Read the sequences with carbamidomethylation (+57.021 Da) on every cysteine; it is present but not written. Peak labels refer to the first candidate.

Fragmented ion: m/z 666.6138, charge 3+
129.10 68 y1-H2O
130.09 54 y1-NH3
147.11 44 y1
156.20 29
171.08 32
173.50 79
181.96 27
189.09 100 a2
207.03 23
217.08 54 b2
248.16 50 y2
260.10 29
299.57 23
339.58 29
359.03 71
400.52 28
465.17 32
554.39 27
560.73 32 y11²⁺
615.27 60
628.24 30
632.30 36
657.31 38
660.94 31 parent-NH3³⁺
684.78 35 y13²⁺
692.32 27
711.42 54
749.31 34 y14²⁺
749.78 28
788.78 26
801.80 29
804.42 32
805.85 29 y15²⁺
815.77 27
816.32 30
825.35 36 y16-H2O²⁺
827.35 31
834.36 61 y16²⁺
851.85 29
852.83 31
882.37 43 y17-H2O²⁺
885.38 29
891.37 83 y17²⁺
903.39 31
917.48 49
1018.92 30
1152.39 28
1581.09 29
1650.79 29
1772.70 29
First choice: SENGLEFTSSGSANTETTK with a calcium ion in place of two protons (+37.947 Da); the site is not settled
ID confidence: toss-up, 40%
Alternative assignments: anything else (toss-up, 60%)
Observed mass: 1996.820 Da

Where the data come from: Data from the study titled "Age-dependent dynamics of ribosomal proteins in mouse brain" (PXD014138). The sample was taken from Mus musculus. Recorded for this sample: strain: CD-1 IGS. Protein digestion was performed with trypsin. The mass spectrometer was Orbitrap Fusion.